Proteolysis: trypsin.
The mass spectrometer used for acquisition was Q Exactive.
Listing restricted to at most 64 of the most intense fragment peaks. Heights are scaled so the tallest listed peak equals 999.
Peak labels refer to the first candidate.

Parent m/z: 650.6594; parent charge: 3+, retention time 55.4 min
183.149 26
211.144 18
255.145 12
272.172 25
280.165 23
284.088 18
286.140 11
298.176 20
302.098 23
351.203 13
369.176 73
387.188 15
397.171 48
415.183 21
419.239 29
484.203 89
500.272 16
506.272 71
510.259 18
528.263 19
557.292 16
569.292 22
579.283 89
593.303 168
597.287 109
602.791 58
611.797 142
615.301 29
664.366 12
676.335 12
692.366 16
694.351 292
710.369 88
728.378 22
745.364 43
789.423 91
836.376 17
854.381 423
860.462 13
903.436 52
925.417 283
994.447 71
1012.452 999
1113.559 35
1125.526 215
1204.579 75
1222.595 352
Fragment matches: 272.172 [y2+] | 419.239 [y3+] | 506.272 [y4+] | 593.303 [y5+] | 694.351 [y6+] | 854.381 [y7+] | 925.417 [y8+] | 1012.452 [y9+] | 1125.526 [y10+] | 1222.595 [y11+] | 611.797 [y11++] | 302.098 [b3+] | 415.183 [b4+] | 528.263 [b5+] | 615.301 [b6+] | 728.378 [b7+] | 255.145 [y2-NH3+] | 676.335 [y6-H2O+] | 836.376 [y7-H2O+] | 994.447 [y9-H2O+] | 1204.579 [y11-H2O+] | 602.791 [y11-H2O++] | 284.088 [b3-H2O+] | 397.171 [b4-H2O+] | 510.259 [b5-H2O+] | 597.287 [b6-H2O+] | 710.369 [b7-H2O+] | 387.188 [a4+] | 500.272 [a5+] | 183.149 [internal IP-CO] | 211.144 [internal IP] | 280.165 [internal SIP-H2O] | 286.140 [internal GDI] | 298.176 [internal SIP]
Match: EGDILSIPLSAC[Carbamidomethyl]TSSFPR
Estimated confidence: confident
Formula: C84H136N22O29S
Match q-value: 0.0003
Observed mass: 1948.956 Da
Residues whose order the peaks leave open: E1-D3, P17-R18